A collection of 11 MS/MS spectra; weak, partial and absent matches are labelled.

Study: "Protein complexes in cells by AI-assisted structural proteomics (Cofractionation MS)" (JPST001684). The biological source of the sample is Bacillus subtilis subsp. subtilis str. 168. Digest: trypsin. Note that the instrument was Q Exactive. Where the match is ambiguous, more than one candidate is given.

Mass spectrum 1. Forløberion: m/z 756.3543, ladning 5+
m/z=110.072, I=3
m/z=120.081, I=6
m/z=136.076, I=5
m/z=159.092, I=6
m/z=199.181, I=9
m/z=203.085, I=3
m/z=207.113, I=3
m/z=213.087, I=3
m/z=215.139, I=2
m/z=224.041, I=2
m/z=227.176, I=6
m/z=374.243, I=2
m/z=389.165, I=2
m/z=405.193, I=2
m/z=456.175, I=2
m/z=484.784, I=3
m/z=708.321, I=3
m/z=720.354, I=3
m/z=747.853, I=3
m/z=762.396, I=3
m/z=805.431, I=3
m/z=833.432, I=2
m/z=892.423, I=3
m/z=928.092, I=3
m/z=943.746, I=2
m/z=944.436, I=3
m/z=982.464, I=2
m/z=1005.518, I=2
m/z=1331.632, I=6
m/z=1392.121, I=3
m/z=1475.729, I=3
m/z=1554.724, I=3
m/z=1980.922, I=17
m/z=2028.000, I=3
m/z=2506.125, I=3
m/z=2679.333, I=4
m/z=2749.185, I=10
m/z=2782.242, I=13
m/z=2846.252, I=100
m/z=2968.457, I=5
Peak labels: 944.436 y7 | 1554.724 y11 | 1980.922 y15 | 2506.125 y20 | 2749.185 y22 +DQ | 2846.252 y23 +P | 227.176 b2 +IL | 374.243 b3 +F | 762.396 b6 +AWM | 833.432 b7 +A | 982.464 y15-NH3²⁺ | 2782.242 y23-CH4SO | 199.181 a2 | 203.085 int(MA) | 213.087 int(PD) | 215.139 int(TI) | 389.165 int(AWM) | 405.193 int(FAW) | 456.175 int(PDQD) | 110.072 Imm-H | 120.081 Imm-F | 159.092 Imm-W
Peptide call: ILFAWMAVPDQDEGSHPTIDC[+71.0371]HWIHC[+71.0371]M[+15.9949]TLPR
Estimated confidence: fairly confident, 90%
Competing matches: none in contention
Species: Bacillus subtilis

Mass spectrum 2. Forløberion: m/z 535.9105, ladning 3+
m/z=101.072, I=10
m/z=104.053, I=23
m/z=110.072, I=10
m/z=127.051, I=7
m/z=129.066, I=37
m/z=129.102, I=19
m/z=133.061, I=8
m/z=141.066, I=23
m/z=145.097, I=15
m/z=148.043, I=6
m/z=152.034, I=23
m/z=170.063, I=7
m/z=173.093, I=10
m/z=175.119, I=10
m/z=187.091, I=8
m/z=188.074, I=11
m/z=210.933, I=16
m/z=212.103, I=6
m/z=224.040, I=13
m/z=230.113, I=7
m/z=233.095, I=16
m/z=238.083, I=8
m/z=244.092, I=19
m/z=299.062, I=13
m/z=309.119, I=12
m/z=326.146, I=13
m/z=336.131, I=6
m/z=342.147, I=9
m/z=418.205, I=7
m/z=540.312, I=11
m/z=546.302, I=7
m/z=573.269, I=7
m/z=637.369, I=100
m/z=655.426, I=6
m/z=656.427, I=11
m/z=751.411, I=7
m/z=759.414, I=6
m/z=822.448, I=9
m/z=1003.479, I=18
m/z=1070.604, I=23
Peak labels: 175.119 y1 +R | 418.205 y3 +NE | 546.302 y4 +K | 759.414 y6 +NV | 1003.479 y8 +DE | 233.095 a2 | 101.072 Imm-Q | 104.053 Imm-M
Peptide call: MEDQVDENVKNER
Estimated confidence: fairly confident, 90%
Competing matches: none in contention
Species: Bacillus subtilis

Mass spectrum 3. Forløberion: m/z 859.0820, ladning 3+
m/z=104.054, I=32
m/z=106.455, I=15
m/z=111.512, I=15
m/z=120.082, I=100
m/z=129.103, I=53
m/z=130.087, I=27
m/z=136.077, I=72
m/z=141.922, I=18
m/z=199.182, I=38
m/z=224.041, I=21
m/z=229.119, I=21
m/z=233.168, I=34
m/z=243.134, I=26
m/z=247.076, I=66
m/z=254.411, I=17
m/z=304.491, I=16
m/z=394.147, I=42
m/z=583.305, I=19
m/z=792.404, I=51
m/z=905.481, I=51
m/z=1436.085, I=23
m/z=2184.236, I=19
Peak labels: 792.404 y6 | 905.481 y7 +I | 247.076 b2 +MD | 394.147 b3 +F | 129.103 y1-H2O | 130.087 y1-NH3 | 229.119 int(DI) | 104.054 Imm-M | 120.082 Imm-F | 136.077 Imm-Y
Peptide call: MDFLSYLKEEDADIIC[+71.0371]LQETK
Estimated confidence: tentative, 60%
Competing matches: something else [tentative, 40%]

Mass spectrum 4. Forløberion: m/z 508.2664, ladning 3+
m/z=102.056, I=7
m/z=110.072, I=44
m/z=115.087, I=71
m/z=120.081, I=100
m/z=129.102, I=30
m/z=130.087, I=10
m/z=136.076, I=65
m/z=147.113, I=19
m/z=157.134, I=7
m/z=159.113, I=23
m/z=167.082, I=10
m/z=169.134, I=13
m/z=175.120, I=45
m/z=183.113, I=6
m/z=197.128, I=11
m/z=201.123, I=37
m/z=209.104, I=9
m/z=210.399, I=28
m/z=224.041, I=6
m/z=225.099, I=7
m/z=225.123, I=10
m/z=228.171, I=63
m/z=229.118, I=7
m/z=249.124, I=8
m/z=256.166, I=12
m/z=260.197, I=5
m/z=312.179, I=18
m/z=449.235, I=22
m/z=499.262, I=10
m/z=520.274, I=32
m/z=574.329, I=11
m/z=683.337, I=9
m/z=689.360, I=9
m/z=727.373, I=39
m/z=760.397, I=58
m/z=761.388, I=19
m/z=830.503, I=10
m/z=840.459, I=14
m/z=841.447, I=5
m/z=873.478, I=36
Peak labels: 175.120 y1 +R | 312.179 y2 +H | 449.235 y3 +H | 225.123 y3²⁺ | 520.274 y4 +A | 683.337 y5 +Y | 229.118 b2 +DL | 499.262 b4 +NR | 727.373 b6 +ID | 840.459 b7 +L | 201.123 a2 | 110.072 Imm-H | 136.076 Imm-Y
Peptide call: DLNRIDLYAHHR
Estimated confidence: confident, 99%
Competing matches: none in contention

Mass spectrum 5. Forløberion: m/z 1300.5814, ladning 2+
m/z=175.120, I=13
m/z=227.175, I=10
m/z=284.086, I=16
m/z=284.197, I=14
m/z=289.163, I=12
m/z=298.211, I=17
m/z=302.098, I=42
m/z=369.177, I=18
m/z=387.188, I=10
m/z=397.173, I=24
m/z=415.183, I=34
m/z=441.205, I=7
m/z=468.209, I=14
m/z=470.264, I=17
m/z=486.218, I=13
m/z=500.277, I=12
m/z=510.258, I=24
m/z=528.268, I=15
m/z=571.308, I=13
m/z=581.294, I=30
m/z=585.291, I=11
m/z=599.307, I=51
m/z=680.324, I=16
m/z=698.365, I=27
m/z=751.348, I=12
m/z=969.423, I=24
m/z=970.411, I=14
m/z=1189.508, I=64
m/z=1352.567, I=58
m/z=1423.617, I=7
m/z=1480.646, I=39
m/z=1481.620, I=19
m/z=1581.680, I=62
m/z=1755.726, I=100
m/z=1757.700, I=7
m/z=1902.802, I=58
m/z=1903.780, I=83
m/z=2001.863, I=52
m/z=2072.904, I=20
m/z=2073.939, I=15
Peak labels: 175.120 y1 +R | 289.163 y2 +N | 751.348 y6 | 969.423 y8 +SM | 1189.508 y10 +GY | 1352.567 y11 +Y | 1423.617 y12 +A | 1480.646 y13 +G | 1581.680 y14 +T | 1755.726 y15 +C[+71.0371] | 1902.802 y16 +F | 2001.863 y17 +V | 2072.904 y18 +A | 302.098 b3 +EGD | 415.183 b4 +L | 528.268 b5 +L | 599.307 b6 +A | 284.086 b3-H2O | 397.173 b4-H2O | 510.258 b5-H2O | 581.294 b6-H2O | 387.188 a4 | 500.277 a5 | 571.308 a6 | 227.175 int(LL) | 284.197 int(LAV) | 298.211 int(LLA)
Peptide call: EGDLLAVFC[+71.0371]TGAYGYSMANNYNR
Estimated confidence: fairly confident, 90%
Competing matches: none in contention
Species: Bacillus subtilis

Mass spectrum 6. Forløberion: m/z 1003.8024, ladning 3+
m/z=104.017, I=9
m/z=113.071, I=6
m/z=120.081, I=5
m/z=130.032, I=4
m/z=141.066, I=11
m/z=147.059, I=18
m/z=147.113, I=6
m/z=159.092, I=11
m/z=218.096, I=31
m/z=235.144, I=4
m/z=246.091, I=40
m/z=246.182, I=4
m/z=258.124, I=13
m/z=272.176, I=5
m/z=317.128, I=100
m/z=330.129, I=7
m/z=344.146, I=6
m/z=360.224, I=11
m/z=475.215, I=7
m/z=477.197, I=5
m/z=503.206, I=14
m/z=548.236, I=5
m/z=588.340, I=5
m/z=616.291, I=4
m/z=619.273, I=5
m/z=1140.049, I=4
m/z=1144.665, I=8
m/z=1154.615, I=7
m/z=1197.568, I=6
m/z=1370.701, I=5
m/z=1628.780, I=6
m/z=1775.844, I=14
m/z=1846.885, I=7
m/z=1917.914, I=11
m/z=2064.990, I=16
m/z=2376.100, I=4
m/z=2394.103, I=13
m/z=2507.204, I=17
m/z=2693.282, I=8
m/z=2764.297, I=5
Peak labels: 147.113 y1 +K | 246.182 y2 +V | 360.224 y3 +N | 588.340 y5 +LD | 1154.615 y10 | 1370.701 y12 +TD | 1628.780 y14 +EE | 1775.844 y15 +F | 1846.885 y16 +A | 1917.914 y17 +A | 2064.990 y18 +F | 1140.049 y20²⁺ +DV | 2394.103 y21 +D | 1197.568 y21²⁺ | 2507.204 y22 +I | 2693.282 y23 +W | 2764.297 y24 +A | 246.091 b2 +C[+71.0371]A | 317.128 b3 +A | 503.206 b4 +W | 616.291 b5 +I | 2376.100 y21-H2O | 147.059 a1 | 218.096 a2 | 475.215 a4 | 258.124 int(AW) | 330.129 int(DDV) | 344.146 int(IDD) | 477.197 int(DDVF) | 120.081 Imm-F | 159.092 Imm-W
Peptide call: C[+71.0371]AAWIDDVFAAFEETDHTNTLLDNVK
Estimated confidence: fairly confident, 90%
Competing matches: none in contention
Species: Bacillus subtilis

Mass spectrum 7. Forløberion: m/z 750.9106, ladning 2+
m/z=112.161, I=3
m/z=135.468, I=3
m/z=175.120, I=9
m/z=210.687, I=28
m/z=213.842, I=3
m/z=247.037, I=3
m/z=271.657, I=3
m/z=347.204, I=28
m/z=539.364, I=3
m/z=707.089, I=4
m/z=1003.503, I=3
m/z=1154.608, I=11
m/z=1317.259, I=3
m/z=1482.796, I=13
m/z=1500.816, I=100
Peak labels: 175.120 y1 +R | 347.204 y3 +TA | 1003.503 y10 | 1154.608 b11 | 1500.816 prec
Peptide call: ERVIGQSGVLDTAR
Estimated confidence: tentative, 60%
Competing matches: something else [tentative, 40%]

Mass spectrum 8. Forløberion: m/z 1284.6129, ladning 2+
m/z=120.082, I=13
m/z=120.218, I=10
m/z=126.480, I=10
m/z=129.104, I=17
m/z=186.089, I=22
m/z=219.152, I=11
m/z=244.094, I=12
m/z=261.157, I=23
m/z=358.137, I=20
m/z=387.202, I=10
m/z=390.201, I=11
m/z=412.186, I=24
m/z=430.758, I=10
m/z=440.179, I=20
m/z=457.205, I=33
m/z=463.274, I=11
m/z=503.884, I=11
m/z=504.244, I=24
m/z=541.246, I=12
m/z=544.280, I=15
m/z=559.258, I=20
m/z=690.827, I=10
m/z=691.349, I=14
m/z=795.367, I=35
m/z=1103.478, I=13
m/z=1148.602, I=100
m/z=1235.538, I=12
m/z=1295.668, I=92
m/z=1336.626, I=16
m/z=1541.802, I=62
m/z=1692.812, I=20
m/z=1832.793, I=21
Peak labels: 261.157 y3 +GGK | 390.201 y4 +E | 504.244 y5 +N | 795.367 y8 +GAY | 1336.626 y13 | 691.349 b6 | 129.104 y1-H2O | 120.082 Imm-F
Peptide call: FPEGFLWGGAVAANQVEGAYNEGGK
Estimated confidence: fairly confident, 90%
Competing matches: none in contention
Species: Bacillus subtilis

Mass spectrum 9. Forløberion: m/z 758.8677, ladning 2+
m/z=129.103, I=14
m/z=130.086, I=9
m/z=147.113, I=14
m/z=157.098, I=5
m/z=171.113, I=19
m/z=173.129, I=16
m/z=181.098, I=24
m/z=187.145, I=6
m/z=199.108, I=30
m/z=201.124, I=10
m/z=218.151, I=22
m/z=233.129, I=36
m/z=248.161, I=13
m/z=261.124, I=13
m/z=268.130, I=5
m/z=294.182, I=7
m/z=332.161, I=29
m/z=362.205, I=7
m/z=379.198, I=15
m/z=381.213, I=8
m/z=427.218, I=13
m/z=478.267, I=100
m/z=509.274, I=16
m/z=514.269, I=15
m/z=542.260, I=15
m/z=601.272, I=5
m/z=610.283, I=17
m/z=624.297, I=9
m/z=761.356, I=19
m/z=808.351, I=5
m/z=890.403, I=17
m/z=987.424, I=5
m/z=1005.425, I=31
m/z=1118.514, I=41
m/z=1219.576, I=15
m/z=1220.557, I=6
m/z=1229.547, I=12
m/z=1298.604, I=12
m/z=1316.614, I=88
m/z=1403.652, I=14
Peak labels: 147.113 y1 +K | 248.161 y2 +T | 362.205 y3 +N | 509.274 y4 +F | 624.297 y5 +D | 761.356 y6 +H | 890.403 y7 +E | 1005.425 y8 +D | 1118.514 y9 +I | 1219.576 y10 +T | 610.283 y10²⁺ | 1316.614 y11 +P | 1403.652 y12 +S | 201.124 b2 +LS | 129.103 y1-H2O | 130.086 y1-NH3 | 987.424 y8-H2O | 601.272 y10-H2O²⁺ | 1298.604 y11-H2O | 381.213 b4-H2O | 173.129 a2 | 171.113 int(PT-CO) | 181.098 int(PT-H2O) | 199.108 int(PT) | 427.218 int(PTID)
Peptide call: LSPTIDEHDFNTK
Estimated confidence: confident, 99%
Competing matches: none in contention
Species: Bacillus subtilis

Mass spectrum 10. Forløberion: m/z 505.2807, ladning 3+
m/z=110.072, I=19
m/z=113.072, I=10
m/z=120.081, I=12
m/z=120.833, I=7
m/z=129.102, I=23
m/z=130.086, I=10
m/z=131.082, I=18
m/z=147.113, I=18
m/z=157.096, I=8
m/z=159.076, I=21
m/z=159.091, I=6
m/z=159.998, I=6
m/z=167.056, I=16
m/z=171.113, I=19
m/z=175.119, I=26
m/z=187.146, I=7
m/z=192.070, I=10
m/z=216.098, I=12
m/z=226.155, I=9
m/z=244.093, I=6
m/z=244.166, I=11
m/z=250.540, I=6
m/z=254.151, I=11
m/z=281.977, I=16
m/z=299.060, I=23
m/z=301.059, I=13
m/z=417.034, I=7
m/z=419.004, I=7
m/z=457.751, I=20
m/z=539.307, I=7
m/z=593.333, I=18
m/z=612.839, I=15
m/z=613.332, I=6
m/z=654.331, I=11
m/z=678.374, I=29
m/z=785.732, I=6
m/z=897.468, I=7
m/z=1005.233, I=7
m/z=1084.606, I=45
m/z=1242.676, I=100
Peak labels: 175.119 y1 +R | 457.751 y8²⁺ | 1084.606 y10 +GL | 593.333 y11²⁺ +T | 1242.676 y12 +G | 678.374 y13²⁺ +L | 159.076 b2 +GT | 897.468 y8-NH3 | 612.839 y12-H2O²⁺ | 613.332 y12-NH3²⁺ | 254.151 b3-H2O | 131.082 a2 | 244.166 a3 | 171.113 int(LG) | 216.098 int(GTG)
Peptide call: GTLGTGLAGMQPVRR
Estimated confidence: fairly confident, 90%
Competing matches: none in contention
Species: Bacillus subtilis

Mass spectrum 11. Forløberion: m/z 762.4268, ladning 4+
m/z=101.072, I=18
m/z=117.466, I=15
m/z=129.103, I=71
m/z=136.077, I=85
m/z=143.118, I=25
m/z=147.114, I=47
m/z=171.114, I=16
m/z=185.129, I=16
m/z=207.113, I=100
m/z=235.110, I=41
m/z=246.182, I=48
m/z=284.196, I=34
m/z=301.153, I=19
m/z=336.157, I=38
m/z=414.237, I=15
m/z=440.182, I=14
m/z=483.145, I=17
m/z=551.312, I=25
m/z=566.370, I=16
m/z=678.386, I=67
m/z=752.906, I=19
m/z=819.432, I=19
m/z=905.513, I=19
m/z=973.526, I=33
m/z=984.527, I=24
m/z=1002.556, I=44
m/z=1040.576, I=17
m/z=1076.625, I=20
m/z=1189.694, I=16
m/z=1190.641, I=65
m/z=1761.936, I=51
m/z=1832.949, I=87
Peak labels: 147.114 y1 +K | 246.182 y2 +V | 678.386 y6 | 1190.641 y11 | 752.906 y14²⁺ +ADK | 1761.936 y17 +SVA | 1832.949 y18 +A | 973.526 y19²⁺ +L | 235.110 b2 +AY | 336.157 b3 +T | 1002.556 b10 | 129.103 y1-H2O | 207.113 a2 | 143.118 int(AV-CO) | 171.114 int(AV) | 185.129 int(IA) | 284.196 int(IAV) | 301.153 int(TAQ) | 414.237 int(TAQI) | 101.072 Imm-Q | 136.077 Imm-Y
Peptide call: AYTAQIAVLAVLASVAADKNGIDIGFDLVK
Estimated confidence: fairly confident, 90%
Competing matches: none in contention
Species: Bacillus subtilis